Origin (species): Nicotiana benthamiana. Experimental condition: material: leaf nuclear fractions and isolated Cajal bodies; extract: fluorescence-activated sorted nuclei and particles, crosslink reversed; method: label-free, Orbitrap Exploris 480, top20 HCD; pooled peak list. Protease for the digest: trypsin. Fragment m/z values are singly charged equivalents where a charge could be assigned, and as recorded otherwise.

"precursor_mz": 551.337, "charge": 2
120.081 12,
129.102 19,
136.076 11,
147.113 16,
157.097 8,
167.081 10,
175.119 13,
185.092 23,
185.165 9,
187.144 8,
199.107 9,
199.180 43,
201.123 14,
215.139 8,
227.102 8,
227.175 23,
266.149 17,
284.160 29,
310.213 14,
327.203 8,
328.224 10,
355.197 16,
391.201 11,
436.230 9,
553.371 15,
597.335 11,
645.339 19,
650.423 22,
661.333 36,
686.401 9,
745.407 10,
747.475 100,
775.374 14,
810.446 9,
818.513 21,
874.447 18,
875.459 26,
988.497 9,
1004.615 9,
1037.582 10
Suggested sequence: PSVAPPPPVIK (prob. 0.99)
PTMs: none
Backbone bonds with an ion: 7 of 10
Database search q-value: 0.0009
Precursor neutral mass: 1100.659 Da
Residues the ladder does not order: P7-I10
What each peak is: 129.102 = y1-H2O; 147.113 = y1; 157.097 = a2; 167.081 = b2-H2O; 185.092 = b2; 266.149 = b3-H2O; 284.160 = b3; 310.213 = internal PVI; 327.203 = a4; 355.197 = b4; 553.371 = y5; 650.423 = y6; 747.475 = y7; 818.513 = y8; 1004.615 = y10